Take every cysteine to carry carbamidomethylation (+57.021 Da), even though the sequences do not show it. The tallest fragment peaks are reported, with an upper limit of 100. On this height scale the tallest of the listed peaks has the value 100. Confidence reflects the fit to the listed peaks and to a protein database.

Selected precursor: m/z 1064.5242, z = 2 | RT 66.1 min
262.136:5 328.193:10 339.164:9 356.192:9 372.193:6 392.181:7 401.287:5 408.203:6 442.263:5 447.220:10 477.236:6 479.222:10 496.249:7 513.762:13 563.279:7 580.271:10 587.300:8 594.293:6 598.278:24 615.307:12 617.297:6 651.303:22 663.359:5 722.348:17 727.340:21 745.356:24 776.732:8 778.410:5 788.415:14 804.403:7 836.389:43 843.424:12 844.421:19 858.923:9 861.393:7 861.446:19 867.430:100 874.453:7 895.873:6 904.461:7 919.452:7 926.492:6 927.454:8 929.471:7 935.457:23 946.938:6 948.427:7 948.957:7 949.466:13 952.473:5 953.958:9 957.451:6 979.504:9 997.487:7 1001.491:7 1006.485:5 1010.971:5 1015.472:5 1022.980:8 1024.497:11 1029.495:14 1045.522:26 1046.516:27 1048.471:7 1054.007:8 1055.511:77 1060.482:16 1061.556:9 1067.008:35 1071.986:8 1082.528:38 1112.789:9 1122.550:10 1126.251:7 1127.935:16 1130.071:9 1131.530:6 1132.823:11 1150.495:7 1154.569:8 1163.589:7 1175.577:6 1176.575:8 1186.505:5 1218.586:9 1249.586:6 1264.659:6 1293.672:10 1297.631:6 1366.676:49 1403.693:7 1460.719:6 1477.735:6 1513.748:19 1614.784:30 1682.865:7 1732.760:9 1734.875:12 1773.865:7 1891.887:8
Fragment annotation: [(262.136, "y_2"), (328.193, "a_3"), (339.164, "b_3-NH3"), (356.192, "b_3"), (372.193, "y_3-H2O"), (447.220, "y_4"), (496.249, "b_5-H2O"), (594.293, "y_5"), (598.278, "b_6-NH3"), (615.307, "b_6"), (651.303, "y_6"), (722.348, "y_7"), (745.356, "b_7-NH3"), (836.389, "y_8"), (843.424, "y_16++"), (844.421, "b_8-NH3"), (861.446, "b_8"), (935.457, "y_9"), (1029.495, "b_10-NH3"), (1046.516, "b_10"), (1055.511, "precursor-H2O++"), (1082.528, "y_10"), (1175.577, "b_11-H2O"), (1176.575, "b_11-NH3"), (1249.586, "y_12-H2O"), (1366.676, "y_13"), (1460.719, "b_14-NH3"), (1477.735, "b_14"), (1513.748, "y_14"), (1614.784, "y_15")]
Interpretation: QNLSATFVNAFVNAGFGQDK (prob. 99%)
Mods: none | Elemental formula: C95H142N26O30 | Mass error: -2.2 ppm | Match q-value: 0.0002 | Order not shown by the fragments: Q1-L3, N9-A10, G17-Q18, D19-K20

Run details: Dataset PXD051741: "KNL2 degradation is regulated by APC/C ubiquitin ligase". The biological material was derived from Arabidopsis thaliana. Sample conditions: extract: IgG bead affinity purification, in-gel tryptic digest. Digestion of the proteins employed trypsin. Data were collected on maXis.